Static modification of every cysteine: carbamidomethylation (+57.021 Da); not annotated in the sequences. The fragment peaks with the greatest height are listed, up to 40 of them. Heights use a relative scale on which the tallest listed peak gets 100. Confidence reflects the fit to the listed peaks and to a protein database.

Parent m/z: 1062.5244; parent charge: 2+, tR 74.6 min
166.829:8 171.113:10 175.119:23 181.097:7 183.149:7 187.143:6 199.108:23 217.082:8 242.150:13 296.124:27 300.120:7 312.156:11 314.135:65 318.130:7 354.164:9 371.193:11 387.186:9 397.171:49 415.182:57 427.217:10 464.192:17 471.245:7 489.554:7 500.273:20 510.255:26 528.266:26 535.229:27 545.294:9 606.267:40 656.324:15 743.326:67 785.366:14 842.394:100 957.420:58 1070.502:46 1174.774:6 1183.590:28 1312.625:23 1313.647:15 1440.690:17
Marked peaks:
175.119 → y1
464.192 → y3
535.229 → y4
606.267 → y5
743.326 → y6
842.394 → y7
957.420 → y8
1070.502 → y9
1183.590 → y10
1312.625 → y11
1440.690 → y12
171.113 → PT-CO internal
181.097 → PT-H2O internal
199.108 → PT internal
217.082 → TD internal
242.150 → LQ internal
296.124 → PTD-H2O internal
300.120 → TDT-H2O internal
314.135 → PTD internal
318.130 → TDT internal
371.193 → LQE internal
415.182 → PTDT internal
471.245 → ELLD internal
528.266 → PTDTL internal
656.324 → PTDTLQ internal
Sequence: [Carbamyl]-LPTDTLQELLDVHAACER
Confidence: 0.99
Alternatives: n/a
Modifications: carbamylation on the N-terminus; Formula: C89H146N26O32S; Calculated mass: 2123.0317 Da; Precursor mass error: +1.2 ppm; Backbone bonds with an ion: 11 of 17; Source protein: Guanylate-binding protein 4 (GBP4, Q96PP9); Species: Homo sapiens; Measured neutral mass: 2123.034 Da

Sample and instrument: The biological source of the sample is Homo sapiens. Recorded for this sample: clinical group: histologically normal; time: adult; material: monocytes; extract: basic reversed-phase peptide fractionation; method: basic reversed-phase fractionation, LTQ Orbitrap Velos; fraction: 20. The protease here was trypsin. Note that fragmentation was by HCD.